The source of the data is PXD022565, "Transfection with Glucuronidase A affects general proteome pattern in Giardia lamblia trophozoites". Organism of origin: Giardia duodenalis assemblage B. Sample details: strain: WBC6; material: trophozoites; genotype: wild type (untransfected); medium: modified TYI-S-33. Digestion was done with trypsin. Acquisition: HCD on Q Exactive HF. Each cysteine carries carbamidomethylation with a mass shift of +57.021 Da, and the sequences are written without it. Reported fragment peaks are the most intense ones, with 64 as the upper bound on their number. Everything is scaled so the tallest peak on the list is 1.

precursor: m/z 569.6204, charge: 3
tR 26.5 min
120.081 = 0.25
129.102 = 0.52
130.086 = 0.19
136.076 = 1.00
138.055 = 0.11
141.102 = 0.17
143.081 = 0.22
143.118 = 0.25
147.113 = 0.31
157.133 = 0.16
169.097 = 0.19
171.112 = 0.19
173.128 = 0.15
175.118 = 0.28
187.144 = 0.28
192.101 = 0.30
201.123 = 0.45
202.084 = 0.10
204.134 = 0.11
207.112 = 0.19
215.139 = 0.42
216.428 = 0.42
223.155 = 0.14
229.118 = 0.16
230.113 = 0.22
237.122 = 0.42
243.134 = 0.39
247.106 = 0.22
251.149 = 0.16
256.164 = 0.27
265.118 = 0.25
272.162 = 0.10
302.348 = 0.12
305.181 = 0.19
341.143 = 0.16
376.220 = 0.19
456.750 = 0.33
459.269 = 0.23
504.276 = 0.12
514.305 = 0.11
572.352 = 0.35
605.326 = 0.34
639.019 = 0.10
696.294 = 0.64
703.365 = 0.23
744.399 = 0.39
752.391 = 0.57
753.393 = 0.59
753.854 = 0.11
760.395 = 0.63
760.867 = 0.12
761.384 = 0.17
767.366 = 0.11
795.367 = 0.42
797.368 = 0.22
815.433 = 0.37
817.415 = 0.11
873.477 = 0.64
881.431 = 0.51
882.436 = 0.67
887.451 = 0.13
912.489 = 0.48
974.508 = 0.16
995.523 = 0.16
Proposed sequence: HVGADTDVPAGDIGVGAR (very likely, 90%)
Modified residues: none
Chemical formula: C71H115N23O26
Calculated monoisotopic mass: 1705.8384 Da
Error: +0.6 ppm
Intensity explained: 21%
Backbone bonds with an ion: 7 of 17
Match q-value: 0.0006
Order taken from the database: H1-D7, G11-D12, G14-A17
Fragment annotation: 175.118 y1 | 341.143 int. PAGD | 456.750 y10²⁺ | 459.269 y5 | 572.352 y6 | 696.294 b7 | 744.399 y8 | 767.366 a8 | 795.367 b8 | 815.433 y9 | 912.489 y10